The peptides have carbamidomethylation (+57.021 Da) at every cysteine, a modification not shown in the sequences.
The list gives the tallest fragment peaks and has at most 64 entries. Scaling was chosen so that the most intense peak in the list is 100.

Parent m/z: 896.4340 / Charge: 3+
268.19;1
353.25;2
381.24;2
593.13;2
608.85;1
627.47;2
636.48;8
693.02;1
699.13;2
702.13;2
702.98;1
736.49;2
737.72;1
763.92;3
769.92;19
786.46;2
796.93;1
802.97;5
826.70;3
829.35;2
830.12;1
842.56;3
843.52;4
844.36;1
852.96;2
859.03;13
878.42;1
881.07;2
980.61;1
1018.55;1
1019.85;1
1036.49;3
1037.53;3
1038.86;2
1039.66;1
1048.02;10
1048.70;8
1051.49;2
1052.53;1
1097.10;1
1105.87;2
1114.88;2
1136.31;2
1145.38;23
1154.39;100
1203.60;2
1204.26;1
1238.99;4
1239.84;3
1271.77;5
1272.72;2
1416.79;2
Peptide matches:
1. IPAVPN(+0.98)GTAAHGEAEPHGGHSGPELQR | 95%
Formula: C114H175N37O39 | Monoisotopic mass: 2686.2848 Da | Error: -1.7 ppm | Matched intensity: 74% | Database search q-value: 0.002 | Source protein: Sodium-driven chloride bicarbonate exchanger (Slc4a10, Q5DTL9) | Protein positions: 452-478 | Protein's organism: Mus musculus | Observed mass: 2686.280 Da | Stretches of unproven order: G7-E13, A14-E15, P16-H17, G18-R27
Peak identities:
- 1154.39: y23^2
- 1145.38: y23-H2O^2 or y23-NH3^2
- 769.92: y23^3
- 859.03: y26^3
- 1048.02: y21^2
- 636.48: y12^2
- 802.97: y24^3
- 1271.77: y12
- 1238.99: y25^2
- 1037.53: y10
- 381.24: b4
- 736.49: y14^2
- 353.25: a4
- 1105.87: y22^2
- 1272.72: y12 iso1

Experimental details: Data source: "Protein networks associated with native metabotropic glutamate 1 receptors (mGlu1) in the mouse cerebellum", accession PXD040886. This sample is of Mus musculus origin. Proteolysis: trypsin. These are CID spectra acquired on LTQ Orbitrap. Expect fragment mass errors of up to 0.5 m/z.